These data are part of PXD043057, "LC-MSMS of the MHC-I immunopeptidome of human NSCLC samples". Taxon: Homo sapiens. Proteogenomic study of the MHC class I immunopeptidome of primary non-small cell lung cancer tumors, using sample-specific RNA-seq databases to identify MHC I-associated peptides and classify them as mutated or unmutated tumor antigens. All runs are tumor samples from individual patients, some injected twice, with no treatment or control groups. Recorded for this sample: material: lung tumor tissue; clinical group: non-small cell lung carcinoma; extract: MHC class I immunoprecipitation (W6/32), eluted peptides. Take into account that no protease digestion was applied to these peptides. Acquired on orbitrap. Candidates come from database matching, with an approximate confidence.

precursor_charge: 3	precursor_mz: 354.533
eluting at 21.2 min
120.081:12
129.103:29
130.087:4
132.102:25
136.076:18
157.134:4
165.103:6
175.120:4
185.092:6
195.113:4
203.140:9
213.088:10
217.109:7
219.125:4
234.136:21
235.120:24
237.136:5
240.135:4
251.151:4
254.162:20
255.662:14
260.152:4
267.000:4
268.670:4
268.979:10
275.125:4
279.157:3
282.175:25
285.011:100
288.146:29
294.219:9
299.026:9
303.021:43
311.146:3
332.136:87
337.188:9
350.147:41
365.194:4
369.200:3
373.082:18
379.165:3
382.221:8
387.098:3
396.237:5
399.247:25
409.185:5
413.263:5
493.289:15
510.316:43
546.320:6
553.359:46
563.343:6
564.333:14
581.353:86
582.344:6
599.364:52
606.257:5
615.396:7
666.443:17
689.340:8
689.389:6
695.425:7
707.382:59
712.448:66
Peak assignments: y1+ 132.102, y2+ 203.140, y5+ 615.396, y6+ 712.448, b2+ 235.120, b3+ 350.147, y6-NH3+ 695.425, b2-H2O+ 217.109, b3-H2O+ 332.136, internal PRQ 382.221, internal RQK 413.263, internal PRQK 510.316, internal PRQKA 581.353
ID: HPDPRQKAL
Probability correct: 99%
Not ruled out: none
Mods: none
Monoisotopic mass: 1060.5778 Da
Explained intensity: 36%
Backbone bonds with an ion: 5 of 8
Protein: Putative lipid scramblase CLPTM1 (CLPTM1, O96005)
Position in protein: 176-184
Measured neutral mass: 1060.577 Da
Order taken from the database: H1-P2, R5-K7